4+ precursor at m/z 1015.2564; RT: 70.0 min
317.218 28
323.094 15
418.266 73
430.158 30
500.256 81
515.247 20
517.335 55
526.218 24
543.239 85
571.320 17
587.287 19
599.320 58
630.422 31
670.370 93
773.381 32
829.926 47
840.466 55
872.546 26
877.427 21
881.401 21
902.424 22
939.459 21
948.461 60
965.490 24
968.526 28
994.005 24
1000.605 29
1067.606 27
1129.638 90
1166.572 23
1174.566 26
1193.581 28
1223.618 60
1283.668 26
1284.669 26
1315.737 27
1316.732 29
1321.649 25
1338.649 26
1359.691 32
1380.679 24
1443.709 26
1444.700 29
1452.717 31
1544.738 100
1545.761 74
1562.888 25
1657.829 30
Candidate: DAENLSGPPIGSFTLIDSEESQLLTC(cam)TDVQGLAVSHTR
Confidence: highly likely
Calculated mass: 4056.9586 Da
Bond coverage: 13 of 37
Protein's organism: Mus musculus
Measured neutral mass: 4056.996 Da
Order not fixed by the main ion series: D1-N4, S6-P9, I10-L23, T27-D28, G31-L32, S35-R38
Ion assignments: 430.16 is b4; 500.26 is y4; 515.25 is a5; 526.22 is b5-NH3; 543.24 is b5; 599.32 is y5; 670.37 is y6; 840.47 is y8; 881.40 is b9; 968.53 is y9; 1067.61 is y10; 1283.67 is y12; 1284.67 is y12 isotope; 1443.71 is y13; 1444.70 is y13 isotope; 1544.74 is y14; 1657.83 is y15

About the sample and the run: Taxon: Mus musculus. EVs isolated from conditioned media of GAN-KP cells; proteins analysed by LC-MS/MS on a Q Exactive and searched against SwissProt Mus musculus. Proteins were proteolysed with trypsin. The instrument in this experiment was Q Exactive.